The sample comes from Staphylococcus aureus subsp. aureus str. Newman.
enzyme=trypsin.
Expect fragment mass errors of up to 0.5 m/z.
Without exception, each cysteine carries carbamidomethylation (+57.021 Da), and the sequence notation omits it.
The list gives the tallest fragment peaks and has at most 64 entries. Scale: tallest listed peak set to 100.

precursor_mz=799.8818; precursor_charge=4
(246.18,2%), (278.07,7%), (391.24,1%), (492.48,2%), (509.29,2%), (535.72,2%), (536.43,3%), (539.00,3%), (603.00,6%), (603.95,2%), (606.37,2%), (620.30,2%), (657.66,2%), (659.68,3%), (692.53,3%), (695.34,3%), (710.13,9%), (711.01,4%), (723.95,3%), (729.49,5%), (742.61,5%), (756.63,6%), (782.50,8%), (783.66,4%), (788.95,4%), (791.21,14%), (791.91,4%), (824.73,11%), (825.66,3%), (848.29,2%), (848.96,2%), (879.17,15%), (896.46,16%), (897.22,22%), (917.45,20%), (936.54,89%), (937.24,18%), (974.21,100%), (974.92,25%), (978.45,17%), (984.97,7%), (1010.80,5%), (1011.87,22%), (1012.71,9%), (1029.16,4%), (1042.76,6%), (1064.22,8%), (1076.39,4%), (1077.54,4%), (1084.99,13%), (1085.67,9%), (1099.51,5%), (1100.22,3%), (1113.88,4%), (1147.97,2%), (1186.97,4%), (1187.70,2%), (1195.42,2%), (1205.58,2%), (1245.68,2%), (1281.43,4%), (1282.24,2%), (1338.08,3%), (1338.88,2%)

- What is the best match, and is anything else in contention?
  YNLGDYVWEDTNKDGIQDANEPGIKDVK 99%

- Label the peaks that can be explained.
  246.18 is y2, 278.07 is b2, 391.24 is b3, 657.66 is y12(2+), 659.68 is y6, 742.61 is y14(2+), 756.63 is y7, 791.21 is y15-H2O(2+) or b13-H2O(2+), 824.73 is y22(3+), 879.17 is y23(3+), 917.45 is y24(3+), 936.54 is y25(3+), 974.21 is y26(3+), 1029.16 is y19(2+), 1064.22 is b18(2+), 1084.99 is y20-H2O(2+) or y20-NH3(2+), 1099.51 is b19(2+), 1186.97 is y21(2+)

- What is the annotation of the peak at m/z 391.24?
  That peak, m/z 391.24, is b3: the first 3 residues (YNL), charge 1+.

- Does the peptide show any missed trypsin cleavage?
  2, C-terminal to K13 and K25.

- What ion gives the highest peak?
  The peak at m/z 974.21 is the ion y26(3+), which here means the last 26 residues (LGDYVWEDTNKDGIQDANEPGIKDVK), charge 3+.

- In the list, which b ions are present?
  b2, b3, b18 and b19.